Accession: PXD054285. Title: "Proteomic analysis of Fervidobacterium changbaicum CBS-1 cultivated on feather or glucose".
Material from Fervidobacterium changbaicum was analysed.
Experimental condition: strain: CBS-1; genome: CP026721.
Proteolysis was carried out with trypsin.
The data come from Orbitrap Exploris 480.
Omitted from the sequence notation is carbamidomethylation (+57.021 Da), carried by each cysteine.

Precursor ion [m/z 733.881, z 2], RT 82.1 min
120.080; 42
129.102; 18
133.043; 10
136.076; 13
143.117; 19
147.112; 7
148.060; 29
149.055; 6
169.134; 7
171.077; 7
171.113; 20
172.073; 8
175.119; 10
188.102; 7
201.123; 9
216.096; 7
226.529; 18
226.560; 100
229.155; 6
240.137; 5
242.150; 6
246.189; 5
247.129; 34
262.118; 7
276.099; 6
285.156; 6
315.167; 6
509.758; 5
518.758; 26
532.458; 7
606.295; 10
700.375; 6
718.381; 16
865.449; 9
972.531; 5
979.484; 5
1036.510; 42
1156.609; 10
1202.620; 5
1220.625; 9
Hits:
#1 KM[+15.9949]IDTLFNGLAVE: confident
Modifications: oxidation on M2; Explained intensity: 42%; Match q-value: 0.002; From protein: Peptide ABC transporter substrate-binding protein (CBS1_06675, A0ABX5QSF3); Organism: Fervidobacterium changbaicum; Specificity: one end was not made by the enzyme
What each peak is: 120.08 F immonium | 148.06 y1 | 242.15 int GLA | 247.13 y2 | 285.16 int NGL | 509.76 b9-H2O²⁺ | 518.76 b9²⁺ | 700.38 b6-H2O | 718.38 b6 | 865.45 b7 | 979.48 b8 | 1036.51 b9 | 1202.62 b11-H2O | 1220.63 b11